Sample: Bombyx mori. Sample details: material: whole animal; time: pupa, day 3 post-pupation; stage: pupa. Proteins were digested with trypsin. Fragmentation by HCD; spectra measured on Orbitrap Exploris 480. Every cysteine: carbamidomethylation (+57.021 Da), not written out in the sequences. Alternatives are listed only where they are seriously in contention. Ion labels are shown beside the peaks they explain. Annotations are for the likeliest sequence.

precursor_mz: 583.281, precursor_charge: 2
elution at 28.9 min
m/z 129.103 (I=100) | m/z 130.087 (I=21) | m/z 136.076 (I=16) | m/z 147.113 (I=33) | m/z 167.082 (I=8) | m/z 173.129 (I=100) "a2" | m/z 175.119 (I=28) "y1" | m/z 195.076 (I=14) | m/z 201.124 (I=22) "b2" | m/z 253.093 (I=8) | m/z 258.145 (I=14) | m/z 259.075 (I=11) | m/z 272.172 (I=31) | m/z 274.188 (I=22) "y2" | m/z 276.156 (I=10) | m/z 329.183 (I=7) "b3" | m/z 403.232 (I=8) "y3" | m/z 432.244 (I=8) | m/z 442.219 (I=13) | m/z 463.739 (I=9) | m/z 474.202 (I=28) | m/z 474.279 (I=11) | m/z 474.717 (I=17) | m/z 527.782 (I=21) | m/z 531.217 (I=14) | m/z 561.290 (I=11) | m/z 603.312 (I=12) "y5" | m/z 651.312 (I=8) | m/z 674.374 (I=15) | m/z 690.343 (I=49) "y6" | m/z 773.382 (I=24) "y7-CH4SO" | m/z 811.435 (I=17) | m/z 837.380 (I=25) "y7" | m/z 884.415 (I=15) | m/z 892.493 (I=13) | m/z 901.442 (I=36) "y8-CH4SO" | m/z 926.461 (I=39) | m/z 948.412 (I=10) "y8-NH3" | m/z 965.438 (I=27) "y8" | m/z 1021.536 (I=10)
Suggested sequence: TVQM[Oxidation]SEAEVR (very high, 99%)
Calculated mass: 1164.5445 Da
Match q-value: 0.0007
Observed mass: 1164.547 Da
Stretches of unproven order: T1-V2, E6-A7